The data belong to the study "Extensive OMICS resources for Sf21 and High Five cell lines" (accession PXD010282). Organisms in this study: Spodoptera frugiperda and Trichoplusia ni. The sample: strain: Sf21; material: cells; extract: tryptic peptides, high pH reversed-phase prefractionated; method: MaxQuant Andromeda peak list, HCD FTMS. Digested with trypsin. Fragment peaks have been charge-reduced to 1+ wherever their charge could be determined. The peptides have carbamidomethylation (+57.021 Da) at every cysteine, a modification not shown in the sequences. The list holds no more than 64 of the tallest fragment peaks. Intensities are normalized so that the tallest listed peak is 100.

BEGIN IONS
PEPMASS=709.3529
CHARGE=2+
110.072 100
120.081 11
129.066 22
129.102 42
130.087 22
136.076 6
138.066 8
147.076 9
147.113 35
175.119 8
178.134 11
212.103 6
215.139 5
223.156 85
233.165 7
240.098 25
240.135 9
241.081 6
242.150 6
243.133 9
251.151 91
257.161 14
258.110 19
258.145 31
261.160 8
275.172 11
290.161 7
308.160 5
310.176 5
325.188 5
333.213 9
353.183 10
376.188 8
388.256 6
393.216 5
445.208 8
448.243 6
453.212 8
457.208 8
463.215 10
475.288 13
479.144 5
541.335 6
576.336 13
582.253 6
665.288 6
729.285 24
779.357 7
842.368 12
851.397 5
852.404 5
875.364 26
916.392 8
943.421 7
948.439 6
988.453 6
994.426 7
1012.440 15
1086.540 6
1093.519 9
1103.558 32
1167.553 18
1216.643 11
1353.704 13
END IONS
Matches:
#1 HLSDEM[+15.9949]ITSLQK: confident
Mods: oxidation on M6; Molecular formula: C59H100N16O22S; Calculated mass: 1416.6919 Da; Error: -0.4 ppm; Matched intensity: 64%; Bond coverage: 9 of 11; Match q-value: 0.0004; Organism: Spodoptera frugiperda; Neutral mass: 1416.691 Da; Order not shown by the fragments: H1-L2, S3-D4
Peak labels:
ion	m/z
H immonium	110.072
b2	251.151
a2	223.156
y1-18	129.102
y1	147.113
y10-64	1103.558
y2-17	258.145
b6	729.285
y1-17	130.087
y10	1167.553
b9-18	1012.440
y2-18	257.161
y5	576.336
y4	475.288
b7	842.368
y2	275.172
y11-64	1216.643
b4	453.212
b8	943.421
b5	582.253
y3	388.256
b6-64	665.288
LQ internal	242.150
IT internal	215.139
SDEM[+15.9949] internal	479.144